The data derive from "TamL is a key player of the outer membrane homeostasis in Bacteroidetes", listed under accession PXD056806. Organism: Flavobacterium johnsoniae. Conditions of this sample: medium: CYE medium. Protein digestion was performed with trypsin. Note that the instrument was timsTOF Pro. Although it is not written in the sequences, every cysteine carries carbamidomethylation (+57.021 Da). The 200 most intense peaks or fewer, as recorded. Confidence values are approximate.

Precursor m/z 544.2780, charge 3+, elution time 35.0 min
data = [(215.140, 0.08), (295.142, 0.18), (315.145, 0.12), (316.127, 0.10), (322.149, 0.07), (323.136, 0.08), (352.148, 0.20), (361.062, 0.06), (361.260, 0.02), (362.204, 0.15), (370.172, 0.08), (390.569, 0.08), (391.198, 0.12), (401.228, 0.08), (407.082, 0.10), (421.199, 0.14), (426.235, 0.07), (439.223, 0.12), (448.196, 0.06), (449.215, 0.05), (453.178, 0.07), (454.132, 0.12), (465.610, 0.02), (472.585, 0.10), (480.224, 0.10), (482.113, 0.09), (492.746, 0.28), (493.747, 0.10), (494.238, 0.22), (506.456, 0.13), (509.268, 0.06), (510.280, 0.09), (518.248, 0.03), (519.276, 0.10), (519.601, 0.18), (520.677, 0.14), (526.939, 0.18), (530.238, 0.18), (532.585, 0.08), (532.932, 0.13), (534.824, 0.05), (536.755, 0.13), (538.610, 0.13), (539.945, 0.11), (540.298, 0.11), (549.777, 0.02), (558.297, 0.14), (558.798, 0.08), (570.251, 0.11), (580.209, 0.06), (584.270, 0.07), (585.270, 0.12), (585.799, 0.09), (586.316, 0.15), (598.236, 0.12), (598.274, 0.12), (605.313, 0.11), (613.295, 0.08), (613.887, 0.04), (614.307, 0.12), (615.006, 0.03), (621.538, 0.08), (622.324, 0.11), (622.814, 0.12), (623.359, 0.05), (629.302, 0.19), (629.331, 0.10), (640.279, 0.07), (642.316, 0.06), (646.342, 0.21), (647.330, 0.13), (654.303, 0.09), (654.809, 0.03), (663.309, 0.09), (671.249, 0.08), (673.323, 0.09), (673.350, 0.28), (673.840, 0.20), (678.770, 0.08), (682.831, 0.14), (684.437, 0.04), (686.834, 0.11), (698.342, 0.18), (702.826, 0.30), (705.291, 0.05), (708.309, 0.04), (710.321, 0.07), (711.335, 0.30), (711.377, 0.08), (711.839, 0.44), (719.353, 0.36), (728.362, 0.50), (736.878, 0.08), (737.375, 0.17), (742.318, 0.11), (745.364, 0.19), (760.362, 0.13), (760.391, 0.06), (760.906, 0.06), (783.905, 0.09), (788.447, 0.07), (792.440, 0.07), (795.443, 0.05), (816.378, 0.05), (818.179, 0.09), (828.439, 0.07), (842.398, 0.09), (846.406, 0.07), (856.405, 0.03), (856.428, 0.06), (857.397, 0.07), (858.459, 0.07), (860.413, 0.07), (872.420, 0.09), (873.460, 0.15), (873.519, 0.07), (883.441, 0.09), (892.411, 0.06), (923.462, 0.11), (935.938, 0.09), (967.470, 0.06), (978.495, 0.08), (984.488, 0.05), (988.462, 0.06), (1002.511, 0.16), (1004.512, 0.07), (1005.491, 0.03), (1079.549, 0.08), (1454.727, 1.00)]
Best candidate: GTQTQIELNHFSQK
P(correct): 99%
Mods: none
Monoisotopic mass: 1629.8111 Da
Error: +0.7 ppm
Matched intensity: 26%
Backbone bonds with an ion: 9 of 13
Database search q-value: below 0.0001
Measured neutral mass: 1629.812 Da
Order taken from the database: G1-T2, Q3-T4, S12-K14
Identified fragments: [(362.204, "y(3)"), (509.268, "y(4)"), (646.342, "y(5)"), (760.362, "y(6)"), (873.460, "y(7)"), (1002.511, "y(8)"), (558.297, "y(9)^2"), (622.324, "y(10)^2"), (736.878, "y(12)^2"), (629.331, "b(6)"), (629.302, "y(5)-NH3"), (856.428, "y(7)-NH3"), (984.488, "y(8)-H2O"), (492.746, "y(8)-H2O^2"), (549.777, "y(9)-NH3^2"), (1454.727, "y(12)-H2O"), (728.362, "y(12)-NH3^2"), (370.172, "b(4)-H2O"), (967.470, "b(9)-H2O"), (538.610, "precursor-NH3^3"), (494.238, "ELNH internal"), (558.798, "y(9)^2+i")]